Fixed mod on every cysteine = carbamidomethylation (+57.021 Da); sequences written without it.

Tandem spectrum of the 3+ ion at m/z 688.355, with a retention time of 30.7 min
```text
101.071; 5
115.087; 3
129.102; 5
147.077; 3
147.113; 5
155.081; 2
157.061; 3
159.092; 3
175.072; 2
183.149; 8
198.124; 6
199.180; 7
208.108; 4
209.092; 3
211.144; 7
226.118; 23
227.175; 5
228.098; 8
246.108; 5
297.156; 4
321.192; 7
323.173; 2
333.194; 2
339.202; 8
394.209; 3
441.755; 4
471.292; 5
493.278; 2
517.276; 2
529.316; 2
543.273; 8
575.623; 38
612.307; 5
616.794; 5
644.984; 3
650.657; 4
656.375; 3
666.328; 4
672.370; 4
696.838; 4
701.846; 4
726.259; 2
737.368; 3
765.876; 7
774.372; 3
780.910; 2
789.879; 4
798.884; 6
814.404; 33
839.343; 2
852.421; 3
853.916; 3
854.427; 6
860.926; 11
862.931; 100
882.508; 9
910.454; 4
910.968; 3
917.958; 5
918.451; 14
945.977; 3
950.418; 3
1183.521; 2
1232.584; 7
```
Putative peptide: LPQPPGAAVGGSTRPCPSWK
ID confidence: very strong, 99%
Other possibilities: n/a
Mods: only the fixed ones; Explained intensity: 73%; Observed mass: 2062.043 Da
Ions assigned: 862.931 y17 2+, 575.623 y17 3+, 814.404 y16 2+, 226.118 int PQ, 918.451 y18-NH3 2+, 183.149 a2, 228.098 int GST-H2O, 339.202 b3, 211.144 b2, 765.876 y15 2+, 1232.584 y11, 321.192 b3-H2O, 854.427 y17-NH3 2+, 198.124 int PQ-CO, 101.071 Q immonium, 246.108 int GST, 917.958 y18-H2O 2+, 129.102 y1-H2O, 616.794 y11 2+, 147.113 y1, 701.846 y13 2+, 297.156 int PGAA, 650.657 y19 3+, 666.328 y12 2+, 853.916 y17-H2O 2+, 394.209 int PPGAA, 737.368 y14 2+, 159.092 W immonium, 323.173 int PQP, 517.276 y4, 493.278 int PPGAAV, 333.194 y2, 155.081 int PG

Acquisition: Sample conditions: run type: standard. Fragmentation type: HCD. The peptides are synthetic standards.